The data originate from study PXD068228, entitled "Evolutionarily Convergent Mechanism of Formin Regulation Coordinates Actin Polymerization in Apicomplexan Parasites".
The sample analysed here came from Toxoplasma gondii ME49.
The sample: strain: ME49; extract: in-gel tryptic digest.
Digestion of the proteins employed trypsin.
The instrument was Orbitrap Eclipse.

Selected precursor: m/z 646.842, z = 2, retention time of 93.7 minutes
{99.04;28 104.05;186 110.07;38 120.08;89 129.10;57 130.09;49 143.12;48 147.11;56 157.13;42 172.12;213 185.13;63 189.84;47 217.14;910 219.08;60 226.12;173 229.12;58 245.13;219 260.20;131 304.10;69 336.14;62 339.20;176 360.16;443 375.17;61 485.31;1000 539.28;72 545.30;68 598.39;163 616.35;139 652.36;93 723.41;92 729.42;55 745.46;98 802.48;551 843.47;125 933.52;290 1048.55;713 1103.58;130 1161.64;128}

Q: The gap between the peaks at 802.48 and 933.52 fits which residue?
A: The separation is 131.04, consistent with methionine (M) at residue mass 131.04.

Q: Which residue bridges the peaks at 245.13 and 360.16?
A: Spacing 115.03 -> aspartate (D), residue mass 115.03.

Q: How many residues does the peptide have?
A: Length: 11 residues.

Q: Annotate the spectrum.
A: y4 (485.31), a2 (217.14), y9 (1048.55), y7 (802.48), b3 (360.16), y8 (933.52), b2 (245.13), M immonium (104.05), internal LPQ (339.20), internal PQ (226.12), y5 (598.39), y2 (260.20), y10 (1161.64), y6 (745.46), F immonium (120.08), internal DMG (304.10), internal MGF (336.14), internal LD (229.12), y1-H2O (129.10), y1 (147.11), y1-NH3 (130.09)

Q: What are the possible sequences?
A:
- MLDMGFLPQIK | 99%

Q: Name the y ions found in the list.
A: y1, y2, y4, y5, y6, y7, y8, y9 and y10.

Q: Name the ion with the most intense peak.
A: The ion observed at m/z 485.31 is y4. It represents the last 4 residues (PQIK), charge 1+.